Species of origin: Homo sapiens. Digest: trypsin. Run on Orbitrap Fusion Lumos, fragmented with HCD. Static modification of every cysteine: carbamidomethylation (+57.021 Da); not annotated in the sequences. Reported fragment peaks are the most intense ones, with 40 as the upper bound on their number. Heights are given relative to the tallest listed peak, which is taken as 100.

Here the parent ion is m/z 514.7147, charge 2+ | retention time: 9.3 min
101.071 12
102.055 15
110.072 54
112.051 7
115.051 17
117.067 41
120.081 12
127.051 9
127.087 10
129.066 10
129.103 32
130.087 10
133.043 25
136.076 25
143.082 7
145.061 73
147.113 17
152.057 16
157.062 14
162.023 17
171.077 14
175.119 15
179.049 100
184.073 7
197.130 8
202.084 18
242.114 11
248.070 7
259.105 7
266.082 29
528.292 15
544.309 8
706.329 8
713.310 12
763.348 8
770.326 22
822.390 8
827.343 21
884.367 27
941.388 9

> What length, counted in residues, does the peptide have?
11 residues long.

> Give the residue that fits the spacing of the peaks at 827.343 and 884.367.
With a residue mass of 57.021, glycine (G) matches the gap of 57.024.

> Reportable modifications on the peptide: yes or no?
No, nothing to report.

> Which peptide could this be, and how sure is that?
#1 SGGGGGRFSSC | high, 99%

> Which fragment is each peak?
179.049 y1, 266.082 y2, 713.310 y6, 770.326 y7, 827.343 y8, 884.367 y9, 941.388 y10, 145.061 b2, 202.084 b3, 259.105 b4, 763.348 b9, 248.070 y2-H2O, 127.051 b2-H2O, 184.073 b3-H2O, 117.067 a2, 115.051 internal-GG, 120.081 immonium F, 133.043 immonium C(cam)

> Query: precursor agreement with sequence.
Referenced to the computed m/z of 514.7143, the error is +0.7 ppm.

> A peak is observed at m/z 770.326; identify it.
The identity of the m/z 770.326 peak is y7: the last 7 residues (GGRFSSC), charge 1+.

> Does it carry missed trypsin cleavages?
Count: 1. Location: after R7.